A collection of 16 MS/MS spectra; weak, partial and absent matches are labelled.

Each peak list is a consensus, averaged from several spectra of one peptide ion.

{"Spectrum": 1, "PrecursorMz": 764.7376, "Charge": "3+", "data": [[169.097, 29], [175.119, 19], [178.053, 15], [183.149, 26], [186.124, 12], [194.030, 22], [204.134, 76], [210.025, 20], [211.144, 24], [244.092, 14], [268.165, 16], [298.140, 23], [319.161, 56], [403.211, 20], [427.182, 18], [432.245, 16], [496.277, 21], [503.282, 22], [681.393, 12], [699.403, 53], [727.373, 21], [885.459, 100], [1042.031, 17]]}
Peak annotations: 204.13 is y2 | 319.16 is y3 | 432.25 is y4 | 503.28 is y5 | 699.40 is y7 | 211.14 is b2 | 186.12 is y2-18 | 183.15 is a2 | 169.10 is int PA | 268.17 is int PVA | 298.14 is int PAE | 427.18 is int PAEE | 496.28 is int PVALN(deam)
Ranked matches:
1. IPAEEVTVRFEQGHPVALN(deam)GK (90%)
Explained intensity: 60%
Residues whose order the peaks leave open: I1-P2, A3-H14, P15-V16, G20-K21

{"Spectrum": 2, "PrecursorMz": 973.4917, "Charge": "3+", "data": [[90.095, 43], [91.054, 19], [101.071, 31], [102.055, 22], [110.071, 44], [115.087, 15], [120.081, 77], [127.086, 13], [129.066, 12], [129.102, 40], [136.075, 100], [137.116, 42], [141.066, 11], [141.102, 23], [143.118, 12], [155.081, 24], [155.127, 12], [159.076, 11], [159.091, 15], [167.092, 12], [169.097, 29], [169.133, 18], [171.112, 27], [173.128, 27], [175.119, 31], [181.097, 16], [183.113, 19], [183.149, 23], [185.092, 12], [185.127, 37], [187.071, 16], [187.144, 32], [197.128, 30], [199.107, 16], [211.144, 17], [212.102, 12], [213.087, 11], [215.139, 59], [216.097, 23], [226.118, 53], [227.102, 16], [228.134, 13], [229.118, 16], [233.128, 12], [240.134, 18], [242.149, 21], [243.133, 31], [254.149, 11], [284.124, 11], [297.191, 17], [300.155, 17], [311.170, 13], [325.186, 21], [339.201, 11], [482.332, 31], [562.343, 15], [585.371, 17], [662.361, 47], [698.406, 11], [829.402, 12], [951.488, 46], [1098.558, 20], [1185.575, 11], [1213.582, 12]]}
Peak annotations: 175.12 is y1 | 171.11 is b2 | 300.16 is b3 | 698.41 is b7 | 143.12 is a2 | 102.06 is E immonium | 110.07 is H immonium | 120.08 is F immonium | 136.08 is Y immonium
Ranked matches:
1. IGEVTVVDESEPFAHEKLSPTLAMYR (60%)

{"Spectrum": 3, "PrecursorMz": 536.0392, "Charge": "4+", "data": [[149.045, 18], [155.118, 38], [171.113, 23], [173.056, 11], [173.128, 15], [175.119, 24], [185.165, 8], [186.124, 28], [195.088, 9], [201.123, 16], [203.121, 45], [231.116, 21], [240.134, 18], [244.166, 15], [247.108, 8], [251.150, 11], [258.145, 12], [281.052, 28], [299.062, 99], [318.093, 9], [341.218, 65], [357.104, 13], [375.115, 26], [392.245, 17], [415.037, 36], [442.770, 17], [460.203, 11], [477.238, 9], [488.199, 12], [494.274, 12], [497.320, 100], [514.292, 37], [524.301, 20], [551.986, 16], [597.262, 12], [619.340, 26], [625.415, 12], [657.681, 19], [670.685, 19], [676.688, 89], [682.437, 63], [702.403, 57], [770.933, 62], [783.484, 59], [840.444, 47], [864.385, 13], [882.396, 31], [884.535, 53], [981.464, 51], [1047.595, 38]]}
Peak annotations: 244.17 is y2 | 497.32 is y4 | 625.42 is y5 | 682.44 is y6 | 783.48 is y7 | 392.25 is y7^2 | 884.54 is y8 | 442.77 is y8^2 | 1047.60 is y9 | 524.30 is y9^2 | 702.40 is y13^2 | 770.93 is y14^2 | 514.29 is y14^3 | 551.99 is y15^3 | 619.34 is y17^3 | 657.68 is y18^3 | 676.69 is y19^3 | 171.11 is b2 | 488.20 is b5 | 882.40 is b9 | 864.39 is b9-18 | 258.15 is a3 | 460.20 is a5 | 173.06 is int GD | 173.13 is int SL-28 | 186.12 is int GK | 195.09 is int HG | 201.12 is int SL | 251.15 is int IH | 318.09 is int DSD | 375.12 is int GDSD
Ranked matches:
1. IGDSDIHGSLVYTTGKPRPK (99%)
Explained intensity: 62%
Residues whose order the peaks leave open: S4-D5, G8-S9, L10-V11, P17-R18, P19-K20

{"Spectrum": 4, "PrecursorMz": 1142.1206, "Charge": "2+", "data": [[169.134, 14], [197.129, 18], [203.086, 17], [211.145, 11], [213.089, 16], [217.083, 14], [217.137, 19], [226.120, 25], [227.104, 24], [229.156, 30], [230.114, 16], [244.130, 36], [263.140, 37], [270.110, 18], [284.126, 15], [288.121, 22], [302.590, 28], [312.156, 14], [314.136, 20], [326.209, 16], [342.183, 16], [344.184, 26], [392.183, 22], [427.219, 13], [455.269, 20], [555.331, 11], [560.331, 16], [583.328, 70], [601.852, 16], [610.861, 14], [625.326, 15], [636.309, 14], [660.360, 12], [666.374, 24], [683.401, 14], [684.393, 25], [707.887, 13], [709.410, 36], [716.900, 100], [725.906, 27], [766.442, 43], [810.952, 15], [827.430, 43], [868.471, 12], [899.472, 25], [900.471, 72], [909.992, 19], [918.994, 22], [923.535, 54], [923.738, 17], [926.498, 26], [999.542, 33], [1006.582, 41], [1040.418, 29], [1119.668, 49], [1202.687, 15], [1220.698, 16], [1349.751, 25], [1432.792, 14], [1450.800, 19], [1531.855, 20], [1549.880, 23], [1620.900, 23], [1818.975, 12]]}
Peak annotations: 709.41 is b6 | 1006.58 is b9 | 1119.67 is b10 | 560.33 is b10^2 | 1220.70 is b11 | 610.86 is b11^2 | 1349.75 is b12 | 1450.80 is b13 | 725.91 is b13^2 | 1549.88 is b14 | 1620.90 is b15 | 810.95 is b15^2 | 868.47 is b16^2 | 918.99 is b17^2 | 1202.69 is b11-18 | 601.85 is b11-18^2 | 666.37 is b12-18^2 | 1432.79 is b13-18 | 716.90 is b13-18^2 | 1531.86 is b14-18 | 766.44 is b14-18^2 | 1818.98 is b17-18 | 909.99 is b17-18^2 | 270.11 is int ADT-18 | 288.12 is int ADT | 344.18 is int LTE
Ranked matches:
1. ILLMHTPTVLTETVADTLMAL (98%)
Explained intensity: 42%
Residues whose order the peaks leave open: I1-T6, P7-V9, L18-L21

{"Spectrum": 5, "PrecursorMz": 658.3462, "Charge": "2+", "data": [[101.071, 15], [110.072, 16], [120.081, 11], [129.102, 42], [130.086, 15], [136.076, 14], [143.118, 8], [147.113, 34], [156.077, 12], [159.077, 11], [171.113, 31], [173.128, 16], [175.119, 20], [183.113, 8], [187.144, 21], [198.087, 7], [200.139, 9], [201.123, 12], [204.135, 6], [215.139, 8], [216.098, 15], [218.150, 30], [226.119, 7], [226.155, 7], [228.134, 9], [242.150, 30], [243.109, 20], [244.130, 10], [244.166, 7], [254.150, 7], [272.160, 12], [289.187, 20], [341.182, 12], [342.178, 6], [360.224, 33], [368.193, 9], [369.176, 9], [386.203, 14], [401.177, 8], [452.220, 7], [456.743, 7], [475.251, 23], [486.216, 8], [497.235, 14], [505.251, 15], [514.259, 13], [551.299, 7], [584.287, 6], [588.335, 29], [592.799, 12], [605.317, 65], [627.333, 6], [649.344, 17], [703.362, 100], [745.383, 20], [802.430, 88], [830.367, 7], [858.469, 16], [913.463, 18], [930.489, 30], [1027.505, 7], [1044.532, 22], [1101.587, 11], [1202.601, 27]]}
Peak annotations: 147.11 is y1 | 218.15 is y2 | 289.19 is y3 | 360.22 is y4 | 475.25 is y5 | 588.34 is y6 | 703.36 is y7 | 802.43 is y8 | 930.49 is y9 | 1044.53 is y10 | 1202.60 is y12 | 171.11 is b2 | 272.16 is b3 | 386.20 is b4 | 514.26 is b5 | 1027.51 is b10 | 129.10 is y1-18 | 130.09 is y1-17 | 200.14 is y2-18 | 201.12 is y2-17 | 913.46 is y9-17 | 456.74 is y9-18^2 | 592.80 is y12-18^2 | 254.15 is b3-18 | 368.19 is b4-18 | 369.18 is b4-17 | 497.24 is b5-17 | 143.12 is a2 | 244.17 is a3 | 649.34 is precursor-18^2 | 159.08 is int GT | 198.09 is int TN-18 | 216.10 is int TN | 228.13 is int QV | 243.11 is int NQ | 342.18 is int NQV | 401.18 is int GTNQ | 101.07 is Q immonium
Ranked matches:
1. IGTNQVDLDAAAK (99%)
Explained intensity: 68%
Residues whose order the peaks leave open: none

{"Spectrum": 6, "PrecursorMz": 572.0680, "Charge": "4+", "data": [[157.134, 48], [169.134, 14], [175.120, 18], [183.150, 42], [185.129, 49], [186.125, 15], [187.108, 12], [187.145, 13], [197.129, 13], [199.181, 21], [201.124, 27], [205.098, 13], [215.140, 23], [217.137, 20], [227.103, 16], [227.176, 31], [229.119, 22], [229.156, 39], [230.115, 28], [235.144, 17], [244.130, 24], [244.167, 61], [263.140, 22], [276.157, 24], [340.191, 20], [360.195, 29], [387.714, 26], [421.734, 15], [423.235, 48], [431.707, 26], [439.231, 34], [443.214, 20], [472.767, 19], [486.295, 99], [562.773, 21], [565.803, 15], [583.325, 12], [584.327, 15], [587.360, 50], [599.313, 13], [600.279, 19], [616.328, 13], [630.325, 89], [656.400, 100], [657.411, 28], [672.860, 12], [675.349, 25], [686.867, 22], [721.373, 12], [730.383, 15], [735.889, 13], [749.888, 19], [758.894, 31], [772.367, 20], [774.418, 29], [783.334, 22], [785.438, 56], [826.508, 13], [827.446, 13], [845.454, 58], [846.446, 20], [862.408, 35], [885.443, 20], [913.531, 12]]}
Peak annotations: 276.16 is y2 | 486.30 is y4 | 656.40 is y6 | 826.51 is y8 | 913.53 is y9 | 599.31 is b6 | 565.80 is b10^2 | 630.33 is b11^2 | 686.87 is b12^2 | 730.38 is b13^2 | 758.89 is b14^2 | 721.37 is b13-18^2 | 749.89 is b14-18^2 | 340.19 is int PIE | 657.41 is y6 M+1
Ranked matches:
1. KAVDNALRDFELSGIGLPIEK (90%)
Explained intensity: 29%
Residues whose order the peaks leave open: K1-A6, L7-F10, G16-L17, P18-I19, E20-K21

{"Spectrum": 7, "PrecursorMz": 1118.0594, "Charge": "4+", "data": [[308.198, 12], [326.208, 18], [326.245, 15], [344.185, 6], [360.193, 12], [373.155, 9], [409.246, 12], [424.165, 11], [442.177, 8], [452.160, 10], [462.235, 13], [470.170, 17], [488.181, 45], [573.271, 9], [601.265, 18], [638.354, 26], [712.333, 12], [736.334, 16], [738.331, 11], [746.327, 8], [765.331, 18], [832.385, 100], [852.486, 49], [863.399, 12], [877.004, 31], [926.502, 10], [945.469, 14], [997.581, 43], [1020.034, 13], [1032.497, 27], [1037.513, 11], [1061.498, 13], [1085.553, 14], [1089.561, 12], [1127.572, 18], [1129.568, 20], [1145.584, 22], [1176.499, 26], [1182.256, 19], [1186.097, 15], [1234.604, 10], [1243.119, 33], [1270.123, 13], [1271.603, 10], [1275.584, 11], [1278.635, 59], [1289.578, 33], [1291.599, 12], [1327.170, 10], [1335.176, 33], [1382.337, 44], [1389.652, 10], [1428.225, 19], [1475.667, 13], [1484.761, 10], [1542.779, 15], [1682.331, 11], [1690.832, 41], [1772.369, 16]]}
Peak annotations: 462.24 is y3 | 832.39 is y7 | 945.47 is y8 | 1032.50 is y9 | 1145.58 is y10 | 1020.03 is y18^2 | 1085.55 is y19^2 | 1186.10 is y21^2 | 1243.12 is y22^2 | 1278.64 is y23^2 | 1335.18 is y24^2 | 1428.23 is y25^2 | 1484.76 is y26^2 | 1690.83 is y30^2 | 1127.57 is y30^3 | 1772.37 is y31^2 | 326.25 is b3 | 926.50 is b9 | 1089.56 is b10 | 1037.51 is b28^3 | 573.27 is y4-18 | 1234.60 is y22-17^2 | 1270.12 is y23-17^2 | 1682.33 is y30-17^2 | 344.19 is int ETI | 373.16 is int PGMS | 488.18 is int PGMSD | 601.27 is int PGMSDI | 712.33 is int PAEDLW
Ranked matches:
1. IIVPGMSDIYPAEDLWLANNSMGSHLRETILSLPGSEWEK (90%)
Explained intensity: 53%
Residues whose order the peaks leave open: I1-V3, P4-I9, P11-D14, N20-S21, G23-E28, T29-I30, P34-E37, W38-K40

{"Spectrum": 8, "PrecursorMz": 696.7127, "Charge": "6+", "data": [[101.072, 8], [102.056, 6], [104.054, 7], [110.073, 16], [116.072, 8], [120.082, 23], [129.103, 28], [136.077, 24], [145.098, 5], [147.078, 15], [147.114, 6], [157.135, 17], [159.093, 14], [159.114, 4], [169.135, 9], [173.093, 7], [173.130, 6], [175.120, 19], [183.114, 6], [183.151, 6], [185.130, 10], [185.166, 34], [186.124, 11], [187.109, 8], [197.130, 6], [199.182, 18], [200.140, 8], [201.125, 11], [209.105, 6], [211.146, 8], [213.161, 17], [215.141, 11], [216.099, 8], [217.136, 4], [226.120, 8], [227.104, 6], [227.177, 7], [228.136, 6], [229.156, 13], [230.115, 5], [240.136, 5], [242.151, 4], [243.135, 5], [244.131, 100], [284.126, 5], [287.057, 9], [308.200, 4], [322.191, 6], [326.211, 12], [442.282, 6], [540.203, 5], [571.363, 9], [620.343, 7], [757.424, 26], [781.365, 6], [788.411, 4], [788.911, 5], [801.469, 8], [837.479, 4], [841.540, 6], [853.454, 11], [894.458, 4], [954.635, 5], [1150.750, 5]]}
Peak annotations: 175.12 is y1 | 757.42 is y7 | 788.41 is y13^2 | 213.16 is b2 | 185.17 is a2 | 242.15 is int LGA | 101.07 is Q immonium | 102.06 is E immonium | 110.07 is H immonium | 120.08 is F immonium | 136.08 is Y immonium | 159.09 is W immonium | 788.91 is y13^2 M+1
Ranked matches:
1. IVTGVTASQALLDEAVRLGADAVIVHHGYFWKGESPVIR (60%)

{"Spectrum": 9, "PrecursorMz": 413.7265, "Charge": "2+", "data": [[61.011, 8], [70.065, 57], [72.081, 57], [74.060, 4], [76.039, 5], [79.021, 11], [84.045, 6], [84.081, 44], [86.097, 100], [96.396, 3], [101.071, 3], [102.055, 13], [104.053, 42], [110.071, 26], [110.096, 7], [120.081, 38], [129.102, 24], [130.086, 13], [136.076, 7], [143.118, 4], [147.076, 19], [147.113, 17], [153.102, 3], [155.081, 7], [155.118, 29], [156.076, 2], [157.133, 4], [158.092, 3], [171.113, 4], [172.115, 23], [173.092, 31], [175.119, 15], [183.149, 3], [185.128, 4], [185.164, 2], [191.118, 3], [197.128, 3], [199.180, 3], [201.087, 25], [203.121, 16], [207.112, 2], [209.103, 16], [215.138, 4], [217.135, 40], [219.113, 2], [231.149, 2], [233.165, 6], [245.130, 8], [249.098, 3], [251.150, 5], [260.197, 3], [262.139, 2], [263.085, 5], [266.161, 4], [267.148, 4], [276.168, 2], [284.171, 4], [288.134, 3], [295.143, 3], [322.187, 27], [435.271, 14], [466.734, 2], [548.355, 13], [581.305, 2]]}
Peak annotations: 76.04 is y1 | 147.08 is y2 | 276.17 is b2 | 581.31 is b5 | 72.08 is V immonium | 84.08 is K-17 immonium | 120.08 is F immonium
Ranked matches:
1. KFFASVAG (90%)
Explained intensity: 19%
Residues whose order the peaks leave open: K1-F2, F3-S5

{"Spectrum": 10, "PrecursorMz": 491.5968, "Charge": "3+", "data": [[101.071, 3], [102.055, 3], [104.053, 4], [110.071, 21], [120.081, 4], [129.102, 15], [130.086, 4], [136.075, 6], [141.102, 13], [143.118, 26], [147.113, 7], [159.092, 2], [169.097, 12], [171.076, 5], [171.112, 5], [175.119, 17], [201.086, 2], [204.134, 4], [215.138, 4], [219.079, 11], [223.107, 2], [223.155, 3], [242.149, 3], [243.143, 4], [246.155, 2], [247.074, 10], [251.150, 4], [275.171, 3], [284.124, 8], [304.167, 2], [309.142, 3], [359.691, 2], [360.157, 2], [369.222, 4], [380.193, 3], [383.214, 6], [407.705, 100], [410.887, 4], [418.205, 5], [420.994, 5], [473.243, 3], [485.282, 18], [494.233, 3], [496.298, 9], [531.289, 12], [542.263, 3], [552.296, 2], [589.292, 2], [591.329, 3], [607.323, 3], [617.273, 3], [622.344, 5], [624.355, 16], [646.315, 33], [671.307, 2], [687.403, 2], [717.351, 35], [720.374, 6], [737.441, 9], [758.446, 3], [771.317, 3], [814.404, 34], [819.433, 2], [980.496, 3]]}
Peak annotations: 175.12 is y1 | 485.28 is y4 | 622.34 is y5 | 980.50 is y8 | 410.89 is y10^3 | 380.19 is b3 | 607.32 is y10-17^2 | 215.14 is a2 | 102.06 is E immonium | 110.07 is H immonium | 159.09 is W immonium
Ranked matches:
1. IEHLTAWHPVNR (90%)
Explained intensity: 15%
Residues whose order the peaks leave open: I1-E2, T5-W7, P9-N11

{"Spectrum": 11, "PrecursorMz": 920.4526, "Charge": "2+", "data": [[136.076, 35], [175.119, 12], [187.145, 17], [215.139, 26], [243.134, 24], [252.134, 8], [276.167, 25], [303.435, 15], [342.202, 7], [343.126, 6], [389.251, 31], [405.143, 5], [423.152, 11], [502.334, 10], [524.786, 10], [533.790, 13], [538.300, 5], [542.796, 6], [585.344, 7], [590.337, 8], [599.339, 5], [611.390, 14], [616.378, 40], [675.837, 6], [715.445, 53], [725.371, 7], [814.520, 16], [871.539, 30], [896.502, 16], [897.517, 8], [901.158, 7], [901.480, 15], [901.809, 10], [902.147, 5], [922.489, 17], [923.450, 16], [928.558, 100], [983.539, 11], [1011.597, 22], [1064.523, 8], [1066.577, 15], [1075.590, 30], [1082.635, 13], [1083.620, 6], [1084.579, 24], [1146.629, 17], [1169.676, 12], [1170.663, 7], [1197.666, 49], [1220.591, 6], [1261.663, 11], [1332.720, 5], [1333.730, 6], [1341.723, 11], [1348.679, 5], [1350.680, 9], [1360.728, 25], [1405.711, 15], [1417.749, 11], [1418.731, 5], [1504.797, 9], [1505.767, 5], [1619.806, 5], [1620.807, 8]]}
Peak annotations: 423.15 is y4 | 243.13 is b2 | 342.20 is b3 | 611.39 is b5 | 896.50 is b8 | 983.54 is b9 | 1084.58 is b10 | 542.80 is b10^2 | 1197.67 is b11 | 599.34 is b11^2 | 1360.73 is b12 | 1417.75 is b13 | 1504.80 is b14 | 1619.81 is b15 | 405.14 is y4-18 | 1066.58 is b10-18 | 533.79 is b10-18^2 | 590.34 is b11-18^2 | 215.14 is a2 | 1169.68 is a11 | 1332.72 is a12 | 136.08 is Y immonium | 897.52 is b8 M+1 | 1170.66 is a11 M+1 | 1333.73 is a12 M+1 | 1418.73 is b13 M+1 | 1620.81 is b15 M+1
Ranked matches:
1. IEVIRGPMSTLYGSDAM (99%)
Explained intensity: 37%
Residues whose order the peaks leave open: I1-E2, I4-R5, G6-M8, A16-M17

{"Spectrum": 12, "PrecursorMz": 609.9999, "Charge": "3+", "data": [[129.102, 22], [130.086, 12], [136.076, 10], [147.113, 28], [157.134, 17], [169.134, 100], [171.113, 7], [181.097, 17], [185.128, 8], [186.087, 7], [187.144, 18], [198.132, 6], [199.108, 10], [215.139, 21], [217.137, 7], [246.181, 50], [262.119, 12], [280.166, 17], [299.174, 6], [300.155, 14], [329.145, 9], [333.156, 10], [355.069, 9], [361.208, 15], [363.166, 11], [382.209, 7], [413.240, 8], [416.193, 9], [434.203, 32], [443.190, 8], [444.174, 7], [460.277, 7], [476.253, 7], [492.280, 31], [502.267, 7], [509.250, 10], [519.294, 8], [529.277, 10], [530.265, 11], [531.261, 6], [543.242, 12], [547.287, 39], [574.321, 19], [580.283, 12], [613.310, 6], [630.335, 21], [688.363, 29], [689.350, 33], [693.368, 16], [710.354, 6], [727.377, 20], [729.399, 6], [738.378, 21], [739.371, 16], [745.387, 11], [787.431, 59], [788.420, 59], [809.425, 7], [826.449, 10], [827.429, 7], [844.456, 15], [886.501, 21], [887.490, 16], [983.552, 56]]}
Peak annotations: 147.11 is y1 | 246.18 is y2 | 361.21 is y3 | 460.28 is y4 | 574.32 is y5 | 689.35 is y6 | 788.42 is y7 | 887.49 is y8 | 215.14 is b2 | 476.25 is b4 | 547.29 is b5 | 745.39 is b7 | 844.46 is b8 | 129.10 is y1-18 | 130.09 is y1-17 | 529.28 is b5-18 | 530.27 is b5-17 | 727.38 is b7-18 | 826.45 is b8-18 | 827.43 is b8-17 | 187.14 is a2 | 519.29 is a5 | 329.15 is int VN(deam)N | 333.16 is int FNA | 363.17 is int TFN | 434.20 is int TFNA | 444.17 is int N(deam)NVD | 531.26 is b5-17 M+1
Ranked matches:
1. ITFNAPTVPVVN(deam)NVDVK (90%)
2. ITFNAPTVPVVNN(deam)VDVK (5%)
Positional isomers that this scan does not fully resolve.
Explained intensity: 45%
Residues whose order the peaks leave open: I1-T2, F3-N4, P6-T7

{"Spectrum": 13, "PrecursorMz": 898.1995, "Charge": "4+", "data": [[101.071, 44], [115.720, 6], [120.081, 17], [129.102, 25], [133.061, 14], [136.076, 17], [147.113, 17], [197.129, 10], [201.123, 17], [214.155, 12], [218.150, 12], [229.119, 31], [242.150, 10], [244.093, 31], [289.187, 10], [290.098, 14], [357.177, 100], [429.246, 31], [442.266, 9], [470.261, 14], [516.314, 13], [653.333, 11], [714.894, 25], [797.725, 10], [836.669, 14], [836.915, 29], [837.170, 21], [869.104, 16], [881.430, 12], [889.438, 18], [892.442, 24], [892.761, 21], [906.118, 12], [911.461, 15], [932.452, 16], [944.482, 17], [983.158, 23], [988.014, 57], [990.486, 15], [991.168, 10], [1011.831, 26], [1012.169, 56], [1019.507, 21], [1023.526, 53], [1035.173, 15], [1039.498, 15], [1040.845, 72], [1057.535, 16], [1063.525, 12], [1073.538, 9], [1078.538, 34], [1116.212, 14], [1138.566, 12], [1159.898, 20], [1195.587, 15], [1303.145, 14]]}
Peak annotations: 147.11 is y1 | 218.15 is y2 | 289.19 is y3 | 516.31 is y5 | 653.33 is y12^2 | 1138.57 is y21^2 | 1195.59 is y22^2 | 911.46 is y25^3 | 944.48 is y26^3 | 1011.83 is y28^3 | 1040.85 is y29^3 | 1078.54 is y30^3 | 229.12 is b2 | 357.18 is b3 | 470.26 is b4 | 129.10 is y1-18 | 201.12 is a2 | 442.27 is a4 | 290.10 is int SSD | 101.07 is Q immonium | 1012.17 is y28^3 M+1
Ranked matches:
1. IDQLSSDVQTLNAKVDQLSNDVNAM(ox)RSDVQAAK (90%)
Explained intensity: 46%
Residues whose order the peaks leave open: I1-D2, S6-D7, Q9-L11, A13-D21, V22-D28, V29-Q30

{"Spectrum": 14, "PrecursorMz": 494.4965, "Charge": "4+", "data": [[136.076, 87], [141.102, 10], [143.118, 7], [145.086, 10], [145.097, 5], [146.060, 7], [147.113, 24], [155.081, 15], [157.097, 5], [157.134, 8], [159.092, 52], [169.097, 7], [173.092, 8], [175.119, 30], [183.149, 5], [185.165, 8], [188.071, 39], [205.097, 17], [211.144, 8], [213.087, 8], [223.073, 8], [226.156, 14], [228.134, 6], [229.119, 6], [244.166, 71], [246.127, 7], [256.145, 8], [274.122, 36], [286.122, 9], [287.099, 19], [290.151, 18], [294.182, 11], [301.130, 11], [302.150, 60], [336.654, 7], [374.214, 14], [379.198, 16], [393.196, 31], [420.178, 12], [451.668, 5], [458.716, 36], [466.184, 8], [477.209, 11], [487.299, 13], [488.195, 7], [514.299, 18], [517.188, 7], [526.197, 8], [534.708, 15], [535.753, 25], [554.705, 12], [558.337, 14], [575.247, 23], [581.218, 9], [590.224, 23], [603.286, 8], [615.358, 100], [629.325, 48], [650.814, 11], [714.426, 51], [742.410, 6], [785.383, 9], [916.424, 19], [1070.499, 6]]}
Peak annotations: 147.11 is y1 | 244.17 is y2 | 514.30 is y5 | 629.33 is y6 | 742.41 is y7 | 301.13 is b2 | 575.25 is b4 | 336.65 is b5^2 | 785.38 is b6 | 393.20 is b6^2 | 916.42 is b7 | 458.72 is b7^2 | 1070.50 is b9 | 535.75 is b9^2 | 226.16 is y2-18 | 420.18 is b3-18 | 286.12 is int MPG | 287.10 is int DGN | 603.29 is int PGYLDG | 136.08 is Y immonium
Ranked matches:
1. HYHHPLMPGYLDGNVPK (99%)
Explained intensity: 40%
Residues whose order the peaks leave open: H1-Y2, P8-G9, G13-V15

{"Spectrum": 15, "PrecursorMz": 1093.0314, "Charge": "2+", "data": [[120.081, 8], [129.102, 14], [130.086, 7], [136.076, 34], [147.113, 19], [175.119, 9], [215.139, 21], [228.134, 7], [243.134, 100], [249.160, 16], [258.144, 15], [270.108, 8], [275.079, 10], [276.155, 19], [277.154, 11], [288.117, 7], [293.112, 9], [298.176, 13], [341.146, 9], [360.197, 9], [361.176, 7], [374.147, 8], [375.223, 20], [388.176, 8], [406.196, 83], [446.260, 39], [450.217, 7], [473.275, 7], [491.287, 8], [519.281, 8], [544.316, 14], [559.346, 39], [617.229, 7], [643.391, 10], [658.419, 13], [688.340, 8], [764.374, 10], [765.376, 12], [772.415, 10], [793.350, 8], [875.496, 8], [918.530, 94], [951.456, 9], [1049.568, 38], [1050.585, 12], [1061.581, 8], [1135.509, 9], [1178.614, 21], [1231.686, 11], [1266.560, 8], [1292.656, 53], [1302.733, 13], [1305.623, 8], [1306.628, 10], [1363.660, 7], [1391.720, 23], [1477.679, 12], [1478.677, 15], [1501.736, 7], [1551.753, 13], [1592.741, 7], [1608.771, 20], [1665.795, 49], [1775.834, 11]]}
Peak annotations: 147.11 is y1 | 276.16 is y2 | 375.22 is y3 | 446.26 is y4 | 559.35 is y5 | 658.42 is y6 | 918.53 is y8 | 1049.57 is y9 | 1178.61 is y10 | 243.13 is b2 | 406.20 is b3 | 519.28 is b4 | 793.35 is b7 | 129.10 is y1-18 | 130.09 is y1-17 | 258.14 is y2-18 | 688.34 is y12-17^2 | 1592.74 is y14-17 | 215.14 is a2 | 491.29 is a4 | 228.13 is int LGG | 249.16 is int YL-28 | 275.08 is int GGC(cam) | 277.15 is int YL | 293.11 is int EY | 360.20 is int PYV | 374.15 is int GGC(cam)V | 473.28 is int PYVL | 544.32 is int PYVLA | 136.08 is Y immonium | 1050.59 is y9 M+1
Ranked matches:
1. IEYLGGC(cam)VN(deam)EMPYVLAVEK (99%)
Explained intensity: 63%
Residues whose order the peaks leave open: I1-E2, G5-C7, V8-N9, P12-Y13

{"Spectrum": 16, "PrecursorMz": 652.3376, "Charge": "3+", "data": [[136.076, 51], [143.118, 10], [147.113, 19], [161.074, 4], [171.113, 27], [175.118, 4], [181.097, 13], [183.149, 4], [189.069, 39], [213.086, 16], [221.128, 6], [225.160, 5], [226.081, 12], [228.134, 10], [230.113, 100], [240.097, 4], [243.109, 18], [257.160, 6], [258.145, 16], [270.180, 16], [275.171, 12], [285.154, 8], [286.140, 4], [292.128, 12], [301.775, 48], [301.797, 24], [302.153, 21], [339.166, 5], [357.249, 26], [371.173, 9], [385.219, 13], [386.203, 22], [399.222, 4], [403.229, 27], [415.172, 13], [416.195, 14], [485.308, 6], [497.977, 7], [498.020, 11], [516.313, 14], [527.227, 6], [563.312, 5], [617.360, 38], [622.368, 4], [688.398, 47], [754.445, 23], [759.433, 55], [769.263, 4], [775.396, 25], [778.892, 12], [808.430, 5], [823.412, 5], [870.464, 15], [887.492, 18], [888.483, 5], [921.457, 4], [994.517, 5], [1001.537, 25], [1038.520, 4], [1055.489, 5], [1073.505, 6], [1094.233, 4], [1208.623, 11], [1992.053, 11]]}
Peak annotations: 147.11 is y1 | 357.25 is y3 | 485.31 is y5 | 622.37 is y6 | 808.43 is y8 | 1038.52 is y10 | 1208.62 is y12 | 778.89 is y16^2 | 921.46 is y19^2 | 171.11 is b2 | 270.18 is b3 | 399.22 is b4 | 143.12 is a2
Ranked matches:
1. IGVEPGGHGIETGEHGAPLK (90%)
Explained intensity: 14%
Residues whose order the peaks leave open: P5-H8, G9-I10, E11-T12, G13-E14, G16-A17, P18-L19

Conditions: Species sampled: Escherichia coli. Fragmentation by HCD.